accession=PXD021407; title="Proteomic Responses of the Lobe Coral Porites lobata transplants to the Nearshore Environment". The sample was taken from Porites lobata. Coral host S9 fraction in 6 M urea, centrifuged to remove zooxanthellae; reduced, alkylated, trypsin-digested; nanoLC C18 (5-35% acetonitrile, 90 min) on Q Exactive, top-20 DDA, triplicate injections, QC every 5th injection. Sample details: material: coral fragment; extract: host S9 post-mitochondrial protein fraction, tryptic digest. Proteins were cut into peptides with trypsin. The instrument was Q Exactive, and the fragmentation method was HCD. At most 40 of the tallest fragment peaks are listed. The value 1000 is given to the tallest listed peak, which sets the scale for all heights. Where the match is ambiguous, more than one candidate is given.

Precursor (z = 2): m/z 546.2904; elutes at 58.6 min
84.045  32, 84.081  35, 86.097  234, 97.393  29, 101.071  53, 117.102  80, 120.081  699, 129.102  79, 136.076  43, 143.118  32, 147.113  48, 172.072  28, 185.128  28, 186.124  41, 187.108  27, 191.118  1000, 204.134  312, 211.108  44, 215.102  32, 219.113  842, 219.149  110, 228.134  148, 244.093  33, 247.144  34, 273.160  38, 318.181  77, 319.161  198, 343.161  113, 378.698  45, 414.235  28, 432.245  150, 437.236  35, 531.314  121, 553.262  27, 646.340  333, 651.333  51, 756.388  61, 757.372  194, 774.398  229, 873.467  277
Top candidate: AFVQDVLDGK, secure
Chemical formula: C49H78N12O16; Precursor mass error: +0.3 ppm; Intensity explained: 93%; Backbone bonds with an ion: 8 of 9; Species: Porites lobata; Neutral mass: 1090.566 Da; Order not shown by the fragments: A1-F2
Annotated peaks: imm(Q-17) at 84.045, imm(K-17) at 84.081, imm(L/I) at 86.097, imm(Q) at 101.071, imm(F) at 120.081, y1-18 at 129.102, y1 at 147.113, y2-18 at 186.124, y2-17 at 187.108, a2 at 191.118, y2 at 204.134, DV internal at 215.102, b2 at 219.113, FV-28 internal at 219.149, VQ internal at 228.134, QD internal at 244.093, FV internal at 247.144, b3 at 318.181, y3 at 319.161, VQD internal at 343.161, y7-18^2 at 378.698, y4-18 at 414.235, y4 at 432.245, y8^2 at 437.236, y5 at 531.314, y6 at 646.340, b7-17 at 756.388, y7-17 at 757.372, y7 at 774.398, y8 at 873.467